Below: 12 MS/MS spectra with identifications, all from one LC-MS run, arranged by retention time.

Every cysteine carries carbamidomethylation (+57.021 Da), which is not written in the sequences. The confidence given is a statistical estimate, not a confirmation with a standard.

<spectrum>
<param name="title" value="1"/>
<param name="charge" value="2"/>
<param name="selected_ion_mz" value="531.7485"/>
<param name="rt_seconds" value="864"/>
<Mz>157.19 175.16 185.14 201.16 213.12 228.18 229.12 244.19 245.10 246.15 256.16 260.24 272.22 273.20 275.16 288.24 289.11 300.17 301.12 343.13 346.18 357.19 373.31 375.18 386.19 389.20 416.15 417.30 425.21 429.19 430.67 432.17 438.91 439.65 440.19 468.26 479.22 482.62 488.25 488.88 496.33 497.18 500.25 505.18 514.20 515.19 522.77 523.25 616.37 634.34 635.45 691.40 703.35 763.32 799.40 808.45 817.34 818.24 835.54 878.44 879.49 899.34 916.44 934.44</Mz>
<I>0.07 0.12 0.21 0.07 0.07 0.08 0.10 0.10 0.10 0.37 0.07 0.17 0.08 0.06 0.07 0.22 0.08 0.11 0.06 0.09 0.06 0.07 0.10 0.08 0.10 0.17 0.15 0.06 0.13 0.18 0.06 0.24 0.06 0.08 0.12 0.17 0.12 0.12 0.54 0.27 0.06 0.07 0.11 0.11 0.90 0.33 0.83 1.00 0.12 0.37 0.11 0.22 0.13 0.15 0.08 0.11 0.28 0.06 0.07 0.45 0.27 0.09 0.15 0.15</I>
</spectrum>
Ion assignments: 246.15 y2; 375.18 y3; 432.17 y4; 634.34 y6; 763.32 y7; 878.44 y8; 488.25 y9²⁺; 185.14 b2; 300.17 b3; 429.19 b4; 817.34 b8; 916.44 b9; 228.18 y2-H2O; 229.12 y2-NH3; 357.19 y3-H2O; 616.37 y6-H2O; 799.40 b8-H2O; 157.19 a2; 272.22 a3; 522.77 parent-H2O²⁺; 635.45 y6 iso1; 818.24 b8 iso1; 879.49 y8 iso1
Peptide matches:
1. SPDETTGEVK 99%
Elemental formula: C43H71N11O20 | Monoisotopic mass: 1061.4877 Da | From protein: alpha-galactosidase (AB1Y20_004529, A0AB34IWG7) | Species: Prymnesium parvum

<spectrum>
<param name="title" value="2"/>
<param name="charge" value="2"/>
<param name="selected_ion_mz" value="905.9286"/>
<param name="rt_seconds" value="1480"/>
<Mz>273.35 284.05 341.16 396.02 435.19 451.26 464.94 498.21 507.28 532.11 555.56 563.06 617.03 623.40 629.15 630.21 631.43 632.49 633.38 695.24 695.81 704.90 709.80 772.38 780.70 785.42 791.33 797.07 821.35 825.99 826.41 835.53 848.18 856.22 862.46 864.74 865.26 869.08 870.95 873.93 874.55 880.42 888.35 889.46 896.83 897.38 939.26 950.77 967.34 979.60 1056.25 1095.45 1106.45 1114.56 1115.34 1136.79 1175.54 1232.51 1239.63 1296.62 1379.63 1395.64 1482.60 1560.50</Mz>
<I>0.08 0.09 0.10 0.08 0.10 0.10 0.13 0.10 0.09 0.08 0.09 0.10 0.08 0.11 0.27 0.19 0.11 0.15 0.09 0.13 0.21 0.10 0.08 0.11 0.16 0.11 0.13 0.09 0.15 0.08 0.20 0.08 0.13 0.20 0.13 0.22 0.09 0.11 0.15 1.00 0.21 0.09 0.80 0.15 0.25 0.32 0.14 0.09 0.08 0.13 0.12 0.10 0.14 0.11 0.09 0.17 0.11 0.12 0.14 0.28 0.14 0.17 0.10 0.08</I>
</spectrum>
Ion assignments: 1095.45 y9; 1239.63 y11; 1296.62 y12; 1395.64 y13; 1482.60 y14; 862.46 y17²⁺; 785.42 b10-H2O; 897.38 parent-H2O²⁺
Peptide matches:
1. SVAASVGSGSM[Oxidation]TEEQAKR 90%
Elemental formula: C71H123N23O30S | Monoisotopic mass: 1809.8527 Da | From protein: Uncharacterized protein (AB1Y20_006773, A0AB34IZA0) | Species: Prymnesium parvum

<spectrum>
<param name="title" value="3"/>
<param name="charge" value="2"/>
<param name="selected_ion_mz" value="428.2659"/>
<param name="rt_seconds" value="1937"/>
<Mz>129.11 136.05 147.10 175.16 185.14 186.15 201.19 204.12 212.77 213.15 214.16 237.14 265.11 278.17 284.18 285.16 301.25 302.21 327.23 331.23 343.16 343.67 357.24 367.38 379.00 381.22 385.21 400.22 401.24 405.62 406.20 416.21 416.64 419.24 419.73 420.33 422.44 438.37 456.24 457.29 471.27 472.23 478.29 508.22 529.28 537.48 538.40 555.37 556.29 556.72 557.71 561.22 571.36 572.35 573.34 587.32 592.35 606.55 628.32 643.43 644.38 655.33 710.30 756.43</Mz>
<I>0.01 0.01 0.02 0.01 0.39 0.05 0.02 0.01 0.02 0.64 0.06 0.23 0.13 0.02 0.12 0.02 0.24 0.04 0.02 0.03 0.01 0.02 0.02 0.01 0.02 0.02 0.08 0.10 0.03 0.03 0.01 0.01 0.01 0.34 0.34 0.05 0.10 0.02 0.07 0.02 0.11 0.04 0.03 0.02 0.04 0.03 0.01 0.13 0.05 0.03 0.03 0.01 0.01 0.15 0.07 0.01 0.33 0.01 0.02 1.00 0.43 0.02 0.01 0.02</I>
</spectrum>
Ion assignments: 301.25 y3; 400.22 y4; 471.27 y5; 572.35 y6; 643.43 y7; 756.43 y8; 213.15 b2; 284.18 b3; 385.21 b4; 456.24 b5; 555.37 b6; 438.37 b5-H2O; 537.48 b6-H2O; 185.14 a2; 357.24 a4; 419.24 parent-H2O²⁺; 401.24 y4 iso1; 457.29 b5 iso1; 472.23 y5 iso1; 538.40 b6-H2O iso1; 556.29 b6 iso1; 573.34 y6 iso1; 644.38 y7 iso1
Peptide matches:
1. VLATAVPGK 99%
Elemental formula: C39H70N10O11 | Monoisotopic mass: 854.5226 Da | From protein: ACT domain-containing protein (AB1Y20_003357, A0AB34JAN3) | Species: Prymnesium parvum

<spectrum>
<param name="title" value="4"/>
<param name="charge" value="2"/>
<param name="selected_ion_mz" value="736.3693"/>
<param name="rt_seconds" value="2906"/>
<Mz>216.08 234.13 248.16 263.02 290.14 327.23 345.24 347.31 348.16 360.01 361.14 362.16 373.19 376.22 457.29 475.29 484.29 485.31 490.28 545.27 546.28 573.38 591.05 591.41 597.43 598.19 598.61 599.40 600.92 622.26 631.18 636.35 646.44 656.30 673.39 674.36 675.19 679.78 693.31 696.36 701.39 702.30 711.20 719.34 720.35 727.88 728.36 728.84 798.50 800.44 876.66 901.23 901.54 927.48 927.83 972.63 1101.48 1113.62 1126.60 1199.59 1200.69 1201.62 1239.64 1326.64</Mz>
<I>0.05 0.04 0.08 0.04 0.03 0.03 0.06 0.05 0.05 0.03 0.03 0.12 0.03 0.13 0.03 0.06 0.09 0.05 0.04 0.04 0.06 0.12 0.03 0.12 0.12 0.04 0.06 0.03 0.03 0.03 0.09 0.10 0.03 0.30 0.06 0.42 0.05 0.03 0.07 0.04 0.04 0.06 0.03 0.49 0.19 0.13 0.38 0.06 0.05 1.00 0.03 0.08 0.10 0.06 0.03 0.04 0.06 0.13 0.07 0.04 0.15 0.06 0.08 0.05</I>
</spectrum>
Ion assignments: 234.13 y2; 347.31 y3; 484.29 y4; 597.43 y5; 696.36 y6; 1199.59 y11; 360.01 b4; 546.28 b6; 216.08 y2-H2O; 591.41 y11-H2O²⁺
Peptide matches:
1. NSASGEETVLHLSK 90%
Elemental formula: C61H102N18O24 | Monoisotopic mass: 1470.7314 Da

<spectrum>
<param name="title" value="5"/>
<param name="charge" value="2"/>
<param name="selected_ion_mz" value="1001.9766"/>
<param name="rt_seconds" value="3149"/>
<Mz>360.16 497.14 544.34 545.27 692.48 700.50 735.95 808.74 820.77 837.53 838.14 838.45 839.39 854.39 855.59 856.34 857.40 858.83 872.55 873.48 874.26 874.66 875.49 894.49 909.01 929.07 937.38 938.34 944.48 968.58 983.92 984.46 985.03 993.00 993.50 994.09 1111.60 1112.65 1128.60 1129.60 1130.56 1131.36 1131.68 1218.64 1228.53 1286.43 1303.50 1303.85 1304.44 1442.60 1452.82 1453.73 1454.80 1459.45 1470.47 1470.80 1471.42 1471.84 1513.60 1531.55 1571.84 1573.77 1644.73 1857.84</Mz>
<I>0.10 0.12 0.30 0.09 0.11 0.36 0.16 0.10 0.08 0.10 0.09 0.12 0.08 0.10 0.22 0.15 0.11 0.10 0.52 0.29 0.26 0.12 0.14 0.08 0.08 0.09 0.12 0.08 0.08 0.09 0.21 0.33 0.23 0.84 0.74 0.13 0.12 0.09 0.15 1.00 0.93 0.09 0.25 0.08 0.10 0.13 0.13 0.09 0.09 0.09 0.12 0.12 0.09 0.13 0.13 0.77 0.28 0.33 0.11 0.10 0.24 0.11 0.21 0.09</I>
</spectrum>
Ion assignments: 360.16 y3; 700.50 y6; 872.55 y8; 1129.60 y10; 1470.80 y13; 735.95 y13²⁺; 1571.84 y14; 1303.50 b13; 855.59 y8-NH3; 1452.82 y13-H2O; 1453.73 y13-NH3; 1513.60 b15-NH3; 993.00 parent-H2O²⁺; 873.48 y8 iso1; 1454.80 y13-NH3 iso1
Peptide matches:
1. ESGASTPEDEKGDLNINVK 90%
Elemental formula: C82H135N23O35 | Monoisotopic mass: 2001.9491 Da | From protein: Uncharacterized protein (AB1Y20_003908, A0AB34J558) | Species: Prymnesium parvum

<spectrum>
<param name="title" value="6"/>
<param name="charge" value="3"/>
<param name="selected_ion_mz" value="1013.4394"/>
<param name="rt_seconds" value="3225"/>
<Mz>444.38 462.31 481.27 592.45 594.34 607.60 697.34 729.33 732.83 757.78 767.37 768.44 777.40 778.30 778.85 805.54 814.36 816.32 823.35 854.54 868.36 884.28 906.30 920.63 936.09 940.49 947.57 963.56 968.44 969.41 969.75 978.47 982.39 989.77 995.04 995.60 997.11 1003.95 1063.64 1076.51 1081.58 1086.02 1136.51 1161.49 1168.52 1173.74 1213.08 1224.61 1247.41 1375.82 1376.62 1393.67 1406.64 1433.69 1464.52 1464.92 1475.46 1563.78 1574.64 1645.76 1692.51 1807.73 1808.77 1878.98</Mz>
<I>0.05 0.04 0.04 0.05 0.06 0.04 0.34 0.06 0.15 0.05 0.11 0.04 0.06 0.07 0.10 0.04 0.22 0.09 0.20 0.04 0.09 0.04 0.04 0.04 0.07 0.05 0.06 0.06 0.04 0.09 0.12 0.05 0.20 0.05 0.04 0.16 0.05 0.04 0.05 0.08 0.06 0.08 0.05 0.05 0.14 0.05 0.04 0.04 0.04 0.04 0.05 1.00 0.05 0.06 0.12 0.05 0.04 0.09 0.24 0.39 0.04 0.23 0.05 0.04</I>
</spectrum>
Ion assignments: 767.37 y7; 868.36 y8; 982.39 y9; 1081.58 y10; 1168.52 y11; 1393.67 y14; 697.34 y14²⁺; 1464.52 y15; 732.83 y15²⁺; 1563.78 y16; 854.54 y18²⁺; 594.34 b5; 1574.64 b15; 1645.76 b16; 823.35 b16²⁺; 1086.02 b22²⁺; 1136.51 b23²⁺; 1375.82 b27²⁺; 1376.62 y14-NH3; 995.60 b9-H2O; 778.85 b15-H2O²⁺; 814.36 b16-H2O²⁺; 768.44 y7 iso1
Peptide matches:
1. ITHLETCGTCTGSGVAPGASVNTCGTCGGR 90%
Elemental formula: C118H196N40O46S4 | Monoisotopic mass: 3037.3110 Da | From protein: Uncharacterized protein (AB1Y20_017101, A0AB34IBE3) | Species: Prymnesium parvum

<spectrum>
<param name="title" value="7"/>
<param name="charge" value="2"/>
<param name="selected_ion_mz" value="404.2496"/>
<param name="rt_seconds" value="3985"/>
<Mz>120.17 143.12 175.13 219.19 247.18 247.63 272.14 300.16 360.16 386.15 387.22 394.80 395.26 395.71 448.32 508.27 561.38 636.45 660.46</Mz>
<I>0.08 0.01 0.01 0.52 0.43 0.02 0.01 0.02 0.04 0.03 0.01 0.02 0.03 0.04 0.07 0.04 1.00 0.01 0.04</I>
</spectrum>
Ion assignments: 448.32 y4; 561.38 y5; 660.46 y6; 247.18 b2; 360.16 b3; 219.19 a2; 395.26 parent-H2O²⁺
Peptide matches:
1. FVLSTLK 95%
Elemental formula: C39H66N8O10 | Monoisotopic mass: 806.4902 Da | From protein: RNA helicase (AB1Y20_014677, A0AB34IDK0) | Species: Prymnesium parvum

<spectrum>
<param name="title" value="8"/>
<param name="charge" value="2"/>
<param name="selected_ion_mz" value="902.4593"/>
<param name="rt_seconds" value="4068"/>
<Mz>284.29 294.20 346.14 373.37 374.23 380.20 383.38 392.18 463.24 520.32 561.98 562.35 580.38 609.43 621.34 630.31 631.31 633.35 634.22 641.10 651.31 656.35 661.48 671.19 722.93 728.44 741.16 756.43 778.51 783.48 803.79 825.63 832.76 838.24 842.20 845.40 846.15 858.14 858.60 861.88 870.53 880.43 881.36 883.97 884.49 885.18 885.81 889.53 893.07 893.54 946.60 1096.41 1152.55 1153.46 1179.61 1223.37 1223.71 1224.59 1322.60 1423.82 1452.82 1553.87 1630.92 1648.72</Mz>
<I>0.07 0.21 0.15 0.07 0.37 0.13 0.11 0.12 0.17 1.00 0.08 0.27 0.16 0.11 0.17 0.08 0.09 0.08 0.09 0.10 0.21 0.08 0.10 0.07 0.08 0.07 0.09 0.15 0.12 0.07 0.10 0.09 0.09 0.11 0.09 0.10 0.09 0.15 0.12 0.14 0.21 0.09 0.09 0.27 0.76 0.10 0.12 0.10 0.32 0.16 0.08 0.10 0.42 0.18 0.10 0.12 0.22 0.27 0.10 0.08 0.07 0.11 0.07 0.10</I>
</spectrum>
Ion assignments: 580.38 y5; 778.51 y7; 1179.61 y11; 1452.82 y14; 1553.87 y15; 783.48 b8; 1224.59 b12; 1648.72 b16; 463.24 y4-H2O; 1630.92 b16-H2O; 562.35 y5-H2O or b11²⁺; 893.07 parent-H2O²⁺
Peptide matches:
1. IHTSDASAQDPTVLVLH 90%
Elemental formula: C78H126N22O27 | Monoisotopic mass: 1802.9163 Da | From protein: Uncharacterized protein (AB1Y20_020817, A0AB34JYP8) | Species: Prymnesium parvum

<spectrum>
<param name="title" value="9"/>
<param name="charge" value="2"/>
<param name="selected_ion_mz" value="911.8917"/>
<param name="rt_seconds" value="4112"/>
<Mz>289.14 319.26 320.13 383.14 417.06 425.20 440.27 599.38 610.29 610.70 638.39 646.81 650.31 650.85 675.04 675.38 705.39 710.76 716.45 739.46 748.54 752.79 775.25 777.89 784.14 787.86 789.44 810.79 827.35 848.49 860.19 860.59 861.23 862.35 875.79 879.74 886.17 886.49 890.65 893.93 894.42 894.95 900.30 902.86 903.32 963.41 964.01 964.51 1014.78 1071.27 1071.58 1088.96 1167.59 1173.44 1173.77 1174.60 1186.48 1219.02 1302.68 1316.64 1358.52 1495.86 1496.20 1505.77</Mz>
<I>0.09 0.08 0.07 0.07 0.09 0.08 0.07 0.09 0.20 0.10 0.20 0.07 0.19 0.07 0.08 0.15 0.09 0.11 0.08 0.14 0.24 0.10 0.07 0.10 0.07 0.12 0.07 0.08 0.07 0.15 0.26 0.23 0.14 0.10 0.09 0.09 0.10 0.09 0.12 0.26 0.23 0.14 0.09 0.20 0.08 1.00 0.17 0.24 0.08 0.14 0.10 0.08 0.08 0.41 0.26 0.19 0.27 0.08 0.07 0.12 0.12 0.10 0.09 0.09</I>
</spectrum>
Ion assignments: 289.14 y2; 963.41 y9; 1173.44 y11; 1358.52 y14; 650.31 b7; 860.59 b9; 902.86 parent-H2O²⁺
Peptide matches:
1. FADMGGAPIPSGCASDNR 90%
Elemental formula: C74H115N23O27S2 | Monoisotopic mass: 1821.7774 Da

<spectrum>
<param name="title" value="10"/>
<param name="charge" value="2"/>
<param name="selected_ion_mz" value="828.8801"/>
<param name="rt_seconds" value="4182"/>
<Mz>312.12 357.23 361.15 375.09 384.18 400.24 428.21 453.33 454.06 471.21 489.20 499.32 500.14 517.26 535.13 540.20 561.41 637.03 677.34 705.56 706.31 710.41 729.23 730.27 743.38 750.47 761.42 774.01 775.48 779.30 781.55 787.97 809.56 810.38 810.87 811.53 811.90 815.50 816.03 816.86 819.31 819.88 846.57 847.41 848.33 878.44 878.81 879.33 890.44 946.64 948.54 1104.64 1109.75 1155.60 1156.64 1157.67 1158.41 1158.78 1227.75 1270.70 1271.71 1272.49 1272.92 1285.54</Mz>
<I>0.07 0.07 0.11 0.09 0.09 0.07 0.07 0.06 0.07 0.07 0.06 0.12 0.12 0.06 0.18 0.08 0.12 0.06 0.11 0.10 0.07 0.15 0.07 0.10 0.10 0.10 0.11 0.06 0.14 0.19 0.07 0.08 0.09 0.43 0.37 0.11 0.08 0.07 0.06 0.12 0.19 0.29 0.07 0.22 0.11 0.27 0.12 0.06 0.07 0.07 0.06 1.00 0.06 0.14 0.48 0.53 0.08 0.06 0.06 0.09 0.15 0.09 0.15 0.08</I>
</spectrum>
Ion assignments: 361.15 y3; 561.41 y5; 781.55 y7; 878.44 y8; 1104.64 y10; 779.30 b7; 535.13 b5-H2O; 819.88 parent-H2O²⁺
Peptide matches:
1. GM[Oxidation]CSTPEPGYSLTLK 90%
Elemental formula: C70H113N17O25S2 | Monoisotopic mass: 1655.7535 Da | From protein: Arp2/3 complex 34 kDa subunit (AB1Y20_023017, A0AB34JCU1) | Species: Prymnesium parvum

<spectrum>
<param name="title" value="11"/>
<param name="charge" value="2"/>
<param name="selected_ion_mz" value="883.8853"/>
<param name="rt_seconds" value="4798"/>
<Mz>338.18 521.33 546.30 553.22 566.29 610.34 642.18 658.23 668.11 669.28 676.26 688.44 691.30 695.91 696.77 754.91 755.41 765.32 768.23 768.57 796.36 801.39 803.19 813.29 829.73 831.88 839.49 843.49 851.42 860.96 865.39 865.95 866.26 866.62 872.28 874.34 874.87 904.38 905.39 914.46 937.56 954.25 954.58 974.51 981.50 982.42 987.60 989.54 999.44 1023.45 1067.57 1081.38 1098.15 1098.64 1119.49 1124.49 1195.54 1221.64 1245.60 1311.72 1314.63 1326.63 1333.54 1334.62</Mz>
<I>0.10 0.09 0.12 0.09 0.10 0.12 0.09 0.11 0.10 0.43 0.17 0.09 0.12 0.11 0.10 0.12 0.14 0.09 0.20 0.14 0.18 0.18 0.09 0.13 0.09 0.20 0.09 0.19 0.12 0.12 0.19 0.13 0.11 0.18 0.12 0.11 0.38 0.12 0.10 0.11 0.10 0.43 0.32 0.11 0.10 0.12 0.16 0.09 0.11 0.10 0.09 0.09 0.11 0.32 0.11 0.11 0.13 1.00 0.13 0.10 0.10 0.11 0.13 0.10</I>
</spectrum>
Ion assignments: 338.18 y2; 669.28 y5; 768.23 y6; 954.25 y7; 1067.57 y8; 1124.49 y9; 1221.64 y10; 546.30 b5; 813.29 b8; 999.44 b9; 1098.64 b10; 796.36 b8-NH3; 981.50 b9-H2O; 982.42 b9-NH3; 874.87 parent-H2O²⁺
Peptide matches:
1. AEANCPGLWVCGNYR 99%
Elemental formula: C75H111N23O23S2 | Monoisotopic mass: 1765.7665 Da | From protein: Protoporphyrinogen oxidase (AB1Y20_010338, A0AB34K745) | Species: Prymnesium parvum

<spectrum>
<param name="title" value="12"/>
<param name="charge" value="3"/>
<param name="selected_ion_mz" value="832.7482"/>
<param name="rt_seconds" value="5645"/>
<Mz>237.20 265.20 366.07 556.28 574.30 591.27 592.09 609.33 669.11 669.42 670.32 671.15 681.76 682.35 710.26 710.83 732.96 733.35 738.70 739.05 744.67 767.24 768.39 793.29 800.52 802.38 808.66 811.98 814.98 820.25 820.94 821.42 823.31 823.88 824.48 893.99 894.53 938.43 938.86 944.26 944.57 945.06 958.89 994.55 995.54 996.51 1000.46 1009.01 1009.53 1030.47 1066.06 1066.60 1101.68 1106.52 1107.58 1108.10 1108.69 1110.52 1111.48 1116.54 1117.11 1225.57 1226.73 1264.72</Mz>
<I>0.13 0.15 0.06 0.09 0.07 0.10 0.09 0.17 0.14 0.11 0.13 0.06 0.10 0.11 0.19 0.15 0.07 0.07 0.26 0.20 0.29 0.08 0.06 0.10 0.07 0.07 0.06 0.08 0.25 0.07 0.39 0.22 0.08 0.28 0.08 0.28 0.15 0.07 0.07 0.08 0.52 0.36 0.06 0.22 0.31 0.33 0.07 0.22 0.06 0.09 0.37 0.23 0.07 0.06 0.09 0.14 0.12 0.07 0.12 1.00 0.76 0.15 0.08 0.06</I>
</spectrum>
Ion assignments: 938.43 y8; 1101.68 y9; 1264.72 y10; 893.99 y15²⁺; 944.57 y16²⁺; 1009.01 y17²⁺; 1066.06 y18²⁺; 1116.54 y19²⁺; 265.20 b2; 609.33 b5; 710.26 b6; 591.27 b5-H2O; 1030.47 b9-H2O; 237.20 a2; 682.35 a6
Peptide matches:
1. TYTNETQPILAYYEQQGLVHK 90%
Elemental formula: C113H170N28O36 | Monoisotopic mass: 2495.2333 Da | From protein: UMP-CMP kinase (AB1Y20_013630, A0AB34IH69) | Species: Prymnesium parvum

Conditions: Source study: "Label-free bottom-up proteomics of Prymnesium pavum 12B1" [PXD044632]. organism=Prymnesium parvum. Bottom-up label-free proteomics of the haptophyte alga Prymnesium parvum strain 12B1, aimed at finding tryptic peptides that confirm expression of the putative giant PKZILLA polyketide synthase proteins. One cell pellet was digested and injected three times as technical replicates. The sample: strain: 12B1; material: lyophilized cell pellet; extract: tryptic peptides (urea/SDS lysate). Digestion of the proteins employed trypsin. Measured on Orbitrap Fusion (CID). Fragments were measured at unit resolution, so match them within 0.5 m/z.